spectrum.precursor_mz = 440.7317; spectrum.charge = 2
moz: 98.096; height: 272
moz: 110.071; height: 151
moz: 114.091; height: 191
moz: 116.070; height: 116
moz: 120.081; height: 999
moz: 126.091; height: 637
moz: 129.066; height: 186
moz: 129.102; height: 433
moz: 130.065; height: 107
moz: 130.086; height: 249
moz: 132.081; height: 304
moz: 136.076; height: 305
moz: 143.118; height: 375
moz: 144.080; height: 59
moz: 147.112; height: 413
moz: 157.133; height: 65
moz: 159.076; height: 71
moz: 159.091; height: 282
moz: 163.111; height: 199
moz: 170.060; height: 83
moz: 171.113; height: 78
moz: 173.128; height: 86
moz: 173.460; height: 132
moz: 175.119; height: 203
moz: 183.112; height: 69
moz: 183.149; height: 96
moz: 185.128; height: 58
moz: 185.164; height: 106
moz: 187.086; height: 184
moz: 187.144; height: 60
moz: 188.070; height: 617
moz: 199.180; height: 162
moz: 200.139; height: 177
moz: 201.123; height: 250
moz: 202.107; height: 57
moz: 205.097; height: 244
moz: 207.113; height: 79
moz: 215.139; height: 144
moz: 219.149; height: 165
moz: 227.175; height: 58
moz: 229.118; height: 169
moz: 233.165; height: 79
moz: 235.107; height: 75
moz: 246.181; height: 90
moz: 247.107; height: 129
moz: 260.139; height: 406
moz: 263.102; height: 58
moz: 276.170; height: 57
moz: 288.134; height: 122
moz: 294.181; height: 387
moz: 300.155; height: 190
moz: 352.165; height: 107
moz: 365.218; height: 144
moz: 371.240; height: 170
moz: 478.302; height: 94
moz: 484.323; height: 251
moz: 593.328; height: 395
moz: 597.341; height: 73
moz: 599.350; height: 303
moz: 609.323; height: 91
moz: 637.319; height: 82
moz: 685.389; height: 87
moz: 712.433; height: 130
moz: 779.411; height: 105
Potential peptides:
  TWDLAFK 0.99
Chemical formula: C43H61N9O11
Precursor error: -0.2 ppm
Explained intensity: 35%
Backbone bonds with an ion: 6 of 6
Stretches of unproven order: none
Peak identities: {"imm. F": 120.081, "y1-H2O": 129.102, "y1": 147.112, "a2": 260.139, "y5": 593.328, "y2": 294.181, "imm. W": 159.091, "y1-NH3": 130.086, "internal-DLA": 300.155, "y3": 365.218, "b2": 288.134, "y6": 779.411, "y4": 478.302, "y2-H2O": 276.170}

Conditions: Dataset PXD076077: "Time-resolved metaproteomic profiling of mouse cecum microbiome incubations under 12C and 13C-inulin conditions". The protease used was trypsin. The spectra come from Orbitrap Fusion, and fragmentation was by HCD.